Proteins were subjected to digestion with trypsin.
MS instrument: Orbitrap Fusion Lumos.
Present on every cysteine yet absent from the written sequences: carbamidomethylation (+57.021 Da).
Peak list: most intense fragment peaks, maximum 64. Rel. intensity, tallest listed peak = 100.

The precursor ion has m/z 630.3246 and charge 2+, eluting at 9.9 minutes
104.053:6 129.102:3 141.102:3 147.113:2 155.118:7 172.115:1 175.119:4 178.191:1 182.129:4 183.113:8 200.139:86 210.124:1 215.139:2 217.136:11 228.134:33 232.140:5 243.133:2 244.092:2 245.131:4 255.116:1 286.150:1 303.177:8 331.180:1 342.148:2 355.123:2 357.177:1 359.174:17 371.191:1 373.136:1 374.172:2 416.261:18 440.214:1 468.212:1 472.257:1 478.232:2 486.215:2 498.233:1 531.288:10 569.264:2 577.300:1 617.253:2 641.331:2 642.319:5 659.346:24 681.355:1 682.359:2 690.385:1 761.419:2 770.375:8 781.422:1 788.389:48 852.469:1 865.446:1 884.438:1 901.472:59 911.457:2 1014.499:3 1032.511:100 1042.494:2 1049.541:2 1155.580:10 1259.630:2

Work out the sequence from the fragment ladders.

Precursor at m/z 630.3246 and 2+, hence neutral mass 1258.635 Da.

From the C-terminus, the y series, with water plus one proton (19.018) as its origin:
y1 175.119: +156.101 = R
y2 232.140: +57.021 = G
y3 303.177: +71.037 = A
y4 416.261: +113.084 = L/I
y5 531.288: +115.027 = D
y6 659.346: +128.058 = Q
y7 788.389: +129.043 = E
y8 901.472: +113.083 = L/I
y9 1032.511: +131.039 = M
From the final y ion to the full peptide (MH+): 227.13 = perhaps A + R, or L/I + N, or Q + V (order unknown)

b fragments, read from the N-terminus, starting with one proton (1.007):
b2 228.134: +227.127 = perhaps A + R, or L/I + N, or Q + V (order unknown)
b3 359.174: +131.040 = M
b4 472.257: +113.083 = L/I

The steps fix {227.127}MLEQDLAGR, where a mass stands for residues that they leave open. Mass does not tell L from I, so L stands for either.

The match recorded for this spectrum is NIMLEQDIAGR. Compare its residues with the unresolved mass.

227.127 = NI (calculated 227.127)
Peptide mass: 1258.634 Da (calculated).

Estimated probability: 99%
Fragment assignments:
y1	175.119
y2	232.140
y3	303.177
y4	416.261
y5	531.288
y6	659.346
y7	788.389
y8	901.472
y9	1032.511
b2	228.134
b3	359.174
b4	472.257
y3-NH3	286.150
y6-H2O	641.331
y6-NH3	642.319
y7-H2O	770.375
y8-NH3	884.438
y9-H2O	1014.499
b2-H2O	210.124
b3-NH3	342.148
a2	200.139
a3	331.180
int(LE-CO)	215.139
int(IM-CO)	217.136
int(LE)	243.133
int(QD)	244.092
int(IM)	245.131
int(EQD-H2O)	355.123
int(QDI)	357.177
int(LEQ)	371.191
int(EQD)	373.136
int(MLE)	374.172
int(LEQD)	486.215
immonium M	104.053